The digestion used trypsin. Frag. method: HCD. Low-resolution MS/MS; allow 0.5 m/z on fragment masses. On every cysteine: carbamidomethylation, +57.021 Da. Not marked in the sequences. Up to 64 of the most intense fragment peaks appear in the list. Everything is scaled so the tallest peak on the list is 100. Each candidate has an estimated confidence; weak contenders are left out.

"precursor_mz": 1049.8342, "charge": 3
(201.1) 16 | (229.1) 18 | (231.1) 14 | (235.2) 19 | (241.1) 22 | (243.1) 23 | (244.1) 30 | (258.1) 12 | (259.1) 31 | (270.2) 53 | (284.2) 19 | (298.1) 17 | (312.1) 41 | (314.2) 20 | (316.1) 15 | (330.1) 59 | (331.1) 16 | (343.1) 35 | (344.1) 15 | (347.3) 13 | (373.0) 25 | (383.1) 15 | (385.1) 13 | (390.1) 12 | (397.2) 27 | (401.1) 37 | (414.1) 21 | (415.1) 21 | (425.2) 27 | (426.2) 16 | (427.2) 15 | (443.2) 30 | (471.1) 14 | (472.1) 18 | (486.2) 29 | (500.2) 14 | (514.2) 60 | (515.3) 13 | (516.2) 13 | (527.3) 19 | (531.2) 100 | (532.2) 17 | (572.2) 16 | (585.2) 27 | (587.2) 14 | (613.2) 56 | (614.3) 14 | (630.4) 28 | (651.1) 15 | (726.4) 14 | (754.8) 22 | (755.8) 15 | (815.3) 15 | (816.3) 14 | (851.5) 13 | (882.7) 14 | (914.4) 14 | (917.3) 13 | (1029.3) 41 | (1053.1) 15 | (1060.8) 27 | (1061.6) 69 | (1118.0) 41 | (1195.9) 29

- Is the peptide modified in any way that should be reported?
  Reportable modification: yes; oxidation on M23.

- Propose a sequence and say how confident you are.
  EEALEWGVLPGDMIVPHFEFTVM[+15.9949]NNEK (0.98)

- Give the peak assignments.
  y3 +NEK 390.1, y5 +M[+15.9949]N 651.1, y7 +TV 851.5, y12²⁺ 754.8, y18²⁺ 1060.8, y21²⁺ +GVL 1195.9, b2 +EE 259.1, b3 +A 330.1, b4 +L 443.2, b5 +E 572.2, b7 +WG 815.3, b8 +V 914.4, y2-H2O 258.1, y3-NH3 373.0, y4-H2O 486.2, b2-H2O 241.1, b3-H2O 312.1, b4-H2O 425.2, a2 231.1

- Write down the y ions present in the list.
  y3, y5, y7, y12, y18 and y21.